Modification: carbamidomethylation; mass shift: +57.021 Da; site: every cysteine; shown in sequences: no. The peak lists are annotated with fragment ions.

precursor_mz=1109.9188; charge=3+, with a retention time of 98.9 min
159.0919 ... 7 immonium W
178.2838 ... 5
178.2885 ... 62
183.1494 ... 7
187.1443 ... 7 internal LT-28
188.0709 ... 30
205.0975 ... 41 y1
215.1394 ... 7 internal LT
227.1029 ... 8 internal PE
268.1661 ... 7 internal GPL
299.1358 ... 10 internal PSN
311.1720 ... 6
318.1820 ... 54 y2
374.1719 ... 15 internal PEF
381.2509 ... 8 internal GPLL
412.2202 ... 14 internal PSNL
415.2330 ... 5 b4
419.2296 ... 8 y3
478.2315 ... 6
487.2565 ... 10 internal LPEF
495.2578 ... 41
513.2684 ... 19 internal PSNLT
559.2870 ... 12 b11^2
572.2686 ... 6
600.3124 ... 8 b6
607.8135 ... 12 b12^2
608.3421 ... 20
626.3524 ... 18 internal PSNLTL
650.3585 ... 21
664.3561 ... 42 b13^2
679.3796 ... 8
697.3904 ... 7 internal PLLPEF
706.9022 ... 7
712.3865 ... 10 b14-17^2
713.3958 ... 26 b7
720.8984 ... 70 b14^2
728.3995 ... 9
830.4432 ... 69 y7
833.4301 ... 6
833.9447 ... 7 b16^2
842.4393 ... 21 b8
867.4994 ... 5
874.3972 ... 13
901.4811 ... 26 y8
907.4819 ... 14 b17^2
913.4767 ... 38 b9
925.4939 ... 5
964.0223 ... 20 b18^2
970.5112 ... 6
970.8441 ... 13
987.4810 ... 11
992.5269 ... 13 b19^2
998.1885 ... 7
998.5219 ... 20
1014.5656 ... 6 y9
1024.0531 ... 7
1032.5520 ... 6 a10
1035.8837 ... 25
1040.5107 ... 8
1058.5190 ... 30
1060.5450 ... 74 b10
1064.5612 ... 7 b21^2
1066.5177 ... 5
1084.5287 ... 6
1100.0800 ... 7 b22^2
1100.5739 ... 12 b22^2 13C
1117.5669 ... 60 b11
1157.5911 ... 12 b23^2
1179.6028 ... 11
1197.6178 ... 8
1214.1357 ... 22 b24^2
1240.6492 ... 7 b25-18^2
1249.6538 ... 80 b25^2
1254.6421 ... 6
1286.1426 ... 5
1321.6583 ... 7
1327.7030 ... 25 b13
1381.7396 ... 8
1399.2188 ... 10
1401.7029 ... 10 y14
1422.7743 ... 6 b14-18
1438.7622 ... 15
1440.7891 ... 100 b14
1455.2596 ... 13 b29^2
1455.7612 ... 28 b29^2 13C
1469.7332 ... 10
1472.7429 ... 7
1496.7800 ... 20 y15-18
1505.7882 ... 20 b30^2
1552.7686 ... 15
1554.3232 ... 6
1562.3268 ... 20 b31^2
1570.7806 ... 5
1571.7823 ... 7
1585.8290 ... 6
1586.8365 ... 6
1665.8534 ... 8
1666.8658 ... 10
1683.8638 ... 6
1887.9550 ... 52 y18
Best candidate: KASQNAIEAFGPLLPEFLGGSADLAPSNLTLW
Reliability: 0.99
Close rivals: nothing close
Modifications: none; Chemical formula: C153H235N37O46; Monoisotopic mass: 3326.7187 Da; Error: +4.8 ppm; Matched intensity: 69%; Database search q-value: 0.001; Termini: one end was not made by the enzyme

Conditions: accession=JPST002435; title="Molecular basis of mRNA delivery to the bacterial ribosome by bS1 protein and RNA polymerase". The sample derives from Escherichia coli. Sample conditions: fraction: peptide SEC fraction 6. Digested with trypsin. Spectra were acquired by HCD fragmentation; the instrument was Orbitrap Fusion Lumos.